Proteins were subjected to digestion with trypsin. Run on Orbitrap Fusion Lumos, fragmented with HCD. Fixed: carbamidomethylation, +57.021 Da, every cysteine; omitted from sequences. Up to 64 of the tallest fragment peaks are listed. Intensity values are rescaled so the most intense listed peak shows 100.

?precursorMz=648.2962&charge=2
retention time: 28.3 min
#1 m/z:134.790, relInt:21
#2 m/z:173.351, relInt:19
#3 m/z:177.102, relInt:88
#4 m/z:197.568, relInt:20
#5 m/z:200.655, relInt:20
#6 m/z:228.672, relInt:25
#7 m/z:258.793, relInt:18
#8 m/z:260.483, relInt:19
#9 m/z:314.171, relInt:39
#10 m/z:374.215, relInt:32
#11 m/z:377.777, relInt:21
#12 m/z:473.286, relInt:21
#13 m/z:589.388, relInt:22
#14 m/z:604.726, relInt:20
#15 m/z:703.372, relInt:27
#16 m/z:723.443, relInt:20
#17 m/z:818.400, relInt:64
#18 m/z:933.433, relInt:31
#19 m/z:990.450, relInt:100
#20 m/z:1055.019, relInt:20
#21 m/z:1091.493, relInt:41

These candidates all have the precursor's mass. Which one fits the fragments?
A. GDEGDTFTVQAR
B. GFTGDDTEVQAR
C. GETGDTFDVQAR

Answer B: GFTGDDTEVQAR. Matched ions (b and y): 2 for A, 7 for B and 2 for C.

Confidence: confident
Peak identities:
* 374.215 = y3
* 473.286 = y4
* 703.372 = y6
* 818.400 = y7
* 933.433 = y8
* 990.450 = y9
* 1091.493 = y10
* 177.102 = a2